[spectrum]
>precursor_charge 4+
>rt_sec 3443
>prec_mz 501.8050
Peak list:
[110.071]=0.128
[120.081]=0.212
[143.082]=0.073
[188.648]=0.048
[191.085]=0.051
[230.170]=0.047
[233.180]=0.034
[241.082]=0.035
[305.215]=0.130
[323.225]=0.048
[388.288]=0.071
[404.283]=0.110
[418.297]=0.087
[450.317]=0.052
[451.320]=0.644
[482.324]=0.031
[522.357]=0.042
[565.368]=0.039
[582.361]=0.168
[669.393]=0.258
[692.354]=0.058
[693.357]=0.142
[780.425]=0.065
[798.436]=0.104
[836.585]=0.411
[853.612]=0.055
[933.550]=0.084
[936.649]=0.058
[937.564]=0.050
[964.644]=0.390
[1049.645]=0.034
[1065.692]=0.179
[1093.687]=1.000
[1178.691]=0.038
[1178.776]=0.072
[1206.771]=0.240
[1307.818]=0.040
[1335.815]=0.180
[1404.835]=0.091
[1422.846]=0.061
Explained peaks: 451.320 is y1 +K(tmtpro); 582.361 is y2 +M; 669.393 is y3 +S; 798.436 is y4 +E; 404.283 is b1 +(tmtpro)-V; 836.585 is b2 +K(tmtpro); 964.644 is b3 +Q; 1093.687 is b4 +E; 1206.771 is b5 +L; 1335.815 is b6 +E; 1422.846 is b7 +S; 780.425 is y4-H2O; 1404.835 is b7-H2O; 936.649 is a3; 1065.692 is a4; 1178.776 is a5; 1307.818 is a6; 305.215 is tag ion
Call: (tmtpro)-VK(tmtpro)QELESMK(tmtpro) 99%
Elemental formula: C70[13C]21H157N15[15N]6O25S; Calculated mass: 2003.1907 Da; Precursor mass error: +0.1 ppm; Matched intensity: 74%; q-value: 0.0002; Organism: Rattus norvegicus; Observed mass: 2003.191 Da; Order taken from the database: none

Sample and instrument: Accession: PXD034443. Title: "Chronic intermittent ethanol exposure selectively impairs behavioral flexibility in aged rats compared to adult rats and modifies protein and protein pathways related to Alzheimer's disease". The biological source of the sample is Rattus norvegicus. Experimental condition: material: hippocampus; time: aged (70 weeks old at start); tmt mix: ethanol gavage and water gavage rats; fraction: 9. The proteins were cleaved with trypsin. The data come from Q Exactive HF.